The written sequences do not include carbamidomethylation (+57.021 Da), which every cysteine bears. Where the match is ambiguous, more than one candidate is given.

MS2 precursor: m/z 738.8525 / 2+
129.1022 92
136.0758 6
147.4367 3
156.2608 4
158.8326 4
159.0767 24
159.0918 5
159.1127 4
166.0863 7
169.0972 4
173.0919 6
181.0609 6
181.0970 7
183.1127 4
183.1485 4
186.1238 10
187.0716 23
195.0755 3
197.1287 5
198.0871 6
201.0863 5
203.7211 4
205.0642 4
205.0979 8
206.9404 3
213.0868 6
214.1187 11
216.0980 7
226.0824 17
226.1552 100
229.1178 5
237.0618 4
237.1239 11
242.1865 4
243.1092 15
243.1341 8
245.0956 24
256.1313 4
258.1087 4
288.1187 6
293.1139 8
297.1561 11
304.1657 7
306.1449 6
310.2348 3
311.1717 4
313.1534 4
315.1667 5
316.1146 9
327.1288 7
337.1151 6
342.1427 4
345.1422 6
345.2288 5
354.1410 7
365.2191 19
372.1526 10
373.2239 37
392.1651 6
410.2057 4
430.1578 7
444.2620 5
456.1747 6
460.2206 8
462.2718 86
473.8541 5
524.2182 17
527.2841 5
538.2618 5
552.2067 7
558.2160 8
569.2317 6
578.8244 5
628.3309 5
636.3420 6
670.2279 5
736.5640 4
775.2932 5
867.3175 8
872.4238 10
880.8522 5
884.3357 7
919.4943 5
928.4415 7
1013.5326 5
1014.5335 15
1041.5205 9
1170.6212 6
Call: DAENQENTIPKFA
Estimated probability: 99%
Calculated monoisotopic mass: 1475.6892 Da; Source protein: Vitellogenin-6 (vit-6, P18948); Position in protein: 1492-1504; Neutral mass: 1475.690 Da; Peptide ends: one end was not made by the enzyme; Residues the ladder does not order: D1-A2, E6-I9, F12-A13
Annotated peaks: 237.1239 is y2, 365.2191 is y3, 462.2718 is y4, 919.4943 is y8, 187.0716 is b2, 316.1146 is b3, 430.1578 is b4, 558.2160 is b5, 444.2620 is y4-H2O, 670.2279 is b6-NH3, 884.3357 is b8-H2O, 159.0767 is a2, 288.1187 is a3, 327.1288 is int(ENT-H2O), 345.1422 is int(ENT), 354.1410 is int(ENQ-H2O), 372.1526 is int(ENQ), 373.2239 is int(PKF)

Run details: Sample origin: Caenorhabditis elegans. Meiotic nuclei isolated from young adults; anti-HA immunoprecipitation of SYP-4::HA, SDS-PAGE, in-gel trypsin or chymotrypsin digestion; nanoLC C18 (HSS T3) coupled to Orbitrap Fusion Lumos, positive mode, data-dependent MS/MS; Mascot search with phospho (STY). Protein cleavage by chymotrypsin.